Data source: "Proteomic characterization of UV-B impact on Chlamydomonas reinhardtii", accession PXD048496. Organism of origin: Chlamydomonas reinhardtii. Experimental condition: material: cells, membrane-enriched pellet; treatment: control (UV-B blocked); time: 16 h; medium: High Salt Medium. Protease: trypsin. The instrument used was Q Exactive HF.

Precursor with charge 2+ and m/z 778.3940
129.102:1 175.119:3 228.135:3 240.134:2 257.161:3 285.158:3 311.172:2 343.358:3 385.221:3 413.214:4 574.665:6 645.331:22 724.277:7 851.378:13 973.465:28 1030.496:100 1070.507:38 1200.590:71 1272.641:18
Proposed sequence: AGGVAGLGGAAEAGAEAAR
Confidence: 90%
Theoretical neutral mass: 1554.7750 Da
Precursor error: -1.0 ppm
Intensity explained: 73%
Backbone bonds with an ion: 7 of 18
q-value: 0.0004
Source protein: Uncharacterized protein (CHLRE_13g578100v5, A0A2K3D060)
Residues: 1345-1363
Order taken from the database: A1-V4, G9-E12, A13-A18
Fragment assignments:
129.102 1 unknown
175.119 3 y1
228.135 3 internal-GVA
240.134 2 unknown
257.161 3 a4
285.158 3 b4
311.172 2 unknown
343.358 3 unknown
385.221 3 a6
413.214 4 b6
574.665 6 unknown
645.331 22 y7
724.277 7 unknown
851.378 13 unknown
973.465 28 y11
1030.496 100 y12
1070.507 38 unknown
1200.590 71 y14
1272.641 18 unknown